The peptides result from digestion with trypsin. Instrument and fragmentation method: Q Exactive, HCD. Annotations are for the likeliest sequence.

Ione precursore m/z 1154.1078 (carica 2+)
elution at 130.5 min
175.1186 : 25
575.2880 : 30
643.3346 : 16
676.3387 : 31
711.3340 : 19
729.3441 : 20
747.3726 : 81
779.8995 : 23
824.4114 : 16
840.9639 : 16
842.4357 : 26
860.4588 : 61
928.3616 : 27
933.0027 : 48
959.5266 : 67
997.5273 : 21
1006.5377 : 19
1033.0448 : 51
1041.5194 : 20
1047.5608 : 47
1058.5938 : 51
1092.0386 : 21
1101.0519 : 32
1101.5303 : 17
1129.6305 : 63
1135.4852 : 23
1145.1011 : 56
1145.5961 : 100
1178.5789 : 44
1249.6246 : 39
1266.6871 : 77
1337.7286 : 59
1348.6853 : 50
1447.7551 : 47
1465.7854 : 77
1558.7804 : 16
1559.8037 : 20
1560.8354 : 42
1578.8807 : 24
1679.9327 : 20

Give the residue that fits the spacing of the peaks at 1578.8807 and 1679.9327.
Here the gap is 101.0520, a match for threonine (T) with its residue mass of 101.0477.

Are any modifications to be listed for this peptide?
Nope.

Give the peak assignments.
175.12,y1
575.29,y6
676.34,y7
747.37,y8
860.46,y9
959.53,y10
1058.59,y11
1129.63,y12
1266.69,y13
1337.73,y14
1465.79,y15
1578.88,y16
1679.93,y17
933.00,y19++
997.53,y20++
1033.04,y21++
729.34,b7
1041.52,b10
1178.58,b11
1249.62,b12
1348.69,b13
1447.76,b14
1560.84,b15
711.33,b7-H2O
824.41,b8-H2O
1145.10,parent-H2O++
1145.60,parent-NH3++

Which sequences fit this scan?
{"IEAEGQTIQAHAVVIATGASANR": "near certain"}